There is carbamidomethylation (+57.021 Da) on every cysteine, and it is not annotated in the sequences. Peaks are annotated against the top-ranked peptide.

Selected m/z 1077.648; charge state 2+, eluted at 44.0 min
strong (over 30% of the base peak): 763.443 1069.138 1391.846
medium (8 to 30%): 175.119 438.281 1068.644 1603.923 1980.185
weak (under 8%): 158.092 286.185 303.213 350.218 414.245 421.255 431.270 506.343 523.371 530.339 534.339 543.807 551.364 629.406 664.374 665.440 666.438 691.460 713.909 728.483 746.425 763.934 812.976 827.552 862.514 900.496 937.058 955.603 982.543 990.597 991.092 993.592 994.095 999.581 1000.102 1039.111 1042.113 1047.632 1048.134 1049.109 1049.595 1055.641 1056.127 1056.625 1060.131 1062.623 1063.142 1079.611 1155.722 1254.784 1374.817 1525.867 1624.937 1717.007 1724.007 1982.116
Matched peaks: 158.092 -> y1-NH3; 175.119 -> y1; 286.185 -> y2-NH3; 303.213 -> y2; 414.245 -> y3-NH3; 421.255 -> b4-NH3; 431.270 -> y3; 438.281 -> b4; 523.371 -> a5; 530.339 -> y4; 534.339 -> b5-NH3; 543.807 -> b10²⁺; 551.364 -> b5; 629.406 -> y5; 664.374 -> b12²⁺; 713.909 -> b13²⁺; 728.483 -> y6; 746.425 -> b7-NH3; 763.443 -> b7; 812.976 -> b15²⁺; 827.552 -> y7; 862.514 -> b16²⁺; 900.496 -> b8; 937.058 -> y16²⁺; 955.603 -> y8; 982.543 -> b9-NH3; 990.597 -> b18²⁺; 991.092 -> b18²⁺ isotope; 993.592 -> y17²⁺; 994.095 -> y17²⁺ isotope; 999.581 -> b9; 1042.113 -> y18²⁺; 1068.644 -> parent-H2O²⁺; 1069.138 -> parent-NH3²⁺; 1155.722 -> y10; 1254.784 -> y11; 1374.817 -> y12-NH3; 1391.846 -> y12; 1525.867 -> b14; 1603.923 -> y14; 1624.937 -> b15; 1717.007 -> y15; 1724.007 -> b16; 1980.185 -> b18
Call: APIRLPDHVSIQVVVVQKR [99%]
Modified residues: none
Formula: C97H168N30O25
Calculated mass: 2153.2797 Da
Protein: Alpha-parvin (PARVA, Q9NVD7)
Taxon: Homo sapiens
Neutral mass: 2153.281 Da

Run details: The sample was sourced from Homo sapiens. Digestion of the proteins employed trypsin. The technique used to fragment the peptides was HCD.